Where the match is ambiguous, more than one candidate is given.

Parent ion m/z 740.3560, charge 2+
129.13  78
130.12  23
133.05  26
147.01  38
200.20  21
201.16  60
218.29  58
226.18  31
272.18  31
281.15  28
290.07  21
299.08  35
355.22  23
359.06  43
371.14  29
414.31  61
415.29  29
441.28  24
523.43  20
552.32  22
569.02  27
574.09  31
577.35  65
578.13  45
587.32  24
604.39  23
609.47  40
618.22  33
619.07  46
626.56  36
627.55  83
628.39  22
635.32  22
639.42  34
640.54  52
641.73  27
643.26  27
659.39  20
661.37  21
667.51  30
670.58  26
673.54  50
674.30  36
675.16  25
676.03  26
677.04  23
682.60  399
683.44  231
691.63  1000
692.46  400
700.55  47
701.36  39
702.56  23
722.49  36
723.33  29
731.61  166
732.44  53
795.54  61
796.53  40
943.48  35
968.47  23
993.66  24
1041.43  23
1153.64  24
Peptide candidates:
#1 EVC[Carbamidomethyl]ES[Phospho]PRKPVAK (very strong, 99%)
Chemical formula: C59H103N18O22PS; Calculated monoisotopic mass: 1478.6953 Da; Precursor error: +1.5 ppm; Backbone bonds with an ion: 4 of 11; Protein: Synaptotagmin-11 (SYT11, Q9BT88); Position in protein: 413-424; Observed mass: 1478.697 Da
Peak annotations: 129.13 y1-18, 147.01 y1, 200.20 y2-18, 218.29 y2, 371.14 b3-18, 414.31 y4, 587.32 b5-98, 691.63 parent-98^2, 731.61 parent-18^2, 795.54 y7, 796.53 y7 isotope, 968.47 b8-98, 993.66 y9-98, 1153.64 y10-98

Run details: Taxon: Homo sapiens. Sample conditions: material: fresh frozen brain tissue; clinical group: normal brain. Spectra were acquired on Orbitrap Fusion Lumos. Fragments were measured at unit resolution, so match them within 0.5 m/z.